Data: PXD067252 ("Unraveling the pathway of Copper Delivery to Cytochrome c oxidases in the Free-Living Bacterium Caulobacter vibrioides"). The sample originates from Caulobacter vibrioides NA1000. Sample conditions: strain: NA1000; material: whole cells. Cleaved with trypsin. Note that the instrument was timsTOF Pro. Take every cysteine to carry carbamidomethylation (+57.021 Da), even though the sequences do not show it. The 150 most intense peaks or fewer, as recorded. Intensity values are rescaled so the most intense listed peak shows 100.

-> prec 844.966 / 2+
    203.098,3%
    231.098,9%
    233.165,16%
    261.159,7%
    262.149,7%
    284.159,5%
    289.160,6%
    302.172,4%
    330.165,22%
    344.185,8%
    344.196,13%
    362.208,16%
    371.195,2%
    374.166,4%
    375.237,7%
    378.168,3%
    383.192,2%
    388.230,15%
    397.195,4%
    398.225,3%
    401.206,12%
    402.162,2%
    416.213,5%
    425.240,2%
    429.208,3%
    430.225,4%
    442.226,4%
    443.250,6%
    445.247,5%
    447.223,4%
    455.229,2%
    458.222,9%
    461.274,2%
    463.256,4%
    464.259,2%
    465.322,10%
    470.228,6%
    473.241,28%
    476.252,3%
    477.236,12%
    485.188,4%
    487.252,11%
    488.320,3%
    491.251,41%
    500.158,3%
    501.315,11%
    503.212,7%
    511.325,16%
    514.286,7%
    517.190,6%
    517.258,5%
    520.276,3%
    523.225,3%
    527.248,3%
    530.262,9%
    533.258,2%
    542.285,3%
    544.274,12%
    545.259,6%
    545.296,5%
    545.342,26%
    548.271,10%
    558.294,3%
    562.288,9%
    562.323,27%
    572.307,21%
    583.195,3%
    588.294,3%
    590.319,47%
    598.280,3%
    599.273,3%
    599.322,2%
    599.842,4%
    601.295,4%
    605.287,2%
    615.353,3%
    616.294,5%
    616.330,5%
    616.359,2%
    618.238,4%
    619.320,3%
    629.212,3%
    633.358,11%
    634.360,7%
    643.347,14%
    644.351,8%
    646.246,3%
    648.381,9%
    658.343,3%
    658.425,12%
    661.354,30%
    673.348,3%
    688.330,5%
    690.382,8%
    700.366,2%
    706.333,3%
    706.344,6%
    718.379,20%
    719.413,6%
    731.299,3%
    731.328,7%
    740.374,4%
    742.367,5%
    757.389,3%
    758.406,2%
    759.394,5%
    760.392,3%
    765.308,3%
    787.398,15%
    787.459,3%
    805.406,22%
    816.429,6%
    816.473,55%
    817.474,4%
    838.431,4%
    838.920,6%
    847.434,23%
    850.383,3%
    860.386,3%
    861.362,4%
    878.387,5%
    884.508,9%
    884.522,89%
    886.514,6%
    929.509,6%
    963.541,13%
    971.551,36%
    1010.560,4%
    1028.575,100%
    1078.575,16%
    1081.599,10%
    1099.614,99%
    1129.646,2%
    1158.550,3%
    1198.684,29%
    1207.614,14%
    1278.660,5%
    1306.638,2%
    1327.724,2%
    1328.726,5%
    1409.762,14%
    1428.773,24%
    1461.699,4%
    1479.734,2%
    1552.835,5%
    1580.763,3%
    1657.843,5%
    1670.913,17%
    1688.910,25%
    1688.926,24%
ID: FITEVAGSPEIGLISR - confident
Modified residues: none
Explained intensity: 59%
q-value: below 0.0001
Source protein: NADH-quinone oxidoreductase (nuoG, A0A0H3C8S6)
Protein positions: 156-171
Annotation:
* 262.15 = y2 +SR
* 375.24 = y3 +I
* 488.32 = y4 +L
* 545.34 = y5 +G
* 658.43 = y6 +I
* 787.46 = y7 +E
* 884.52 = y8 +P
* 971.55 = y9 +S
* 1028.58 = y10 +G
* 1099.61 = y11 +A
* 1198.68 = y12 +V
* 599.84 = y12 2+
* 1327.72 = y13 +E
* 1428.77 = y14 +T
* 261.16 = b2 +FI
* 362.21 = b3 +T
* 491.25 = b4 +E
* 590.32 = b5 +V
* 661.35 = b6 +A
* 718.38 = b7 +G
* 805.41 = b8 +S
* 1010.56 = y10-H2O
* 1081.60 = y11-H2O
* 344.20 = b3-H2O
* 473.24 = b4-H2O
* 572.31 = b5-H2O
* 643.35 = b6-H2O
* 700.37 = b7-H2O
* 787.40 = b8-H2O
* 1409.76 = b14-H2O
* 233.17 = a2
* 463.26 = a4
* 562.32 = a5
* 633.36 = a6
* 690.38 = a7
* 1688.93 = parent
* 231.10 = int TE
* 330.17 = int TEV
* 344.19 = int ITE
* 401.21 = int TEVA
* 443.25 = int ITEV
* 464.26 = a4 iso1
* 634.36 = a6 iso1
* 644.35 = b6-H2O iso1
Looks chimeric with: TGGNVESILSSMPPAVK (2+, m/z 843.94): b5 429.21, y5 511.33, y8 816.43, y9 929.51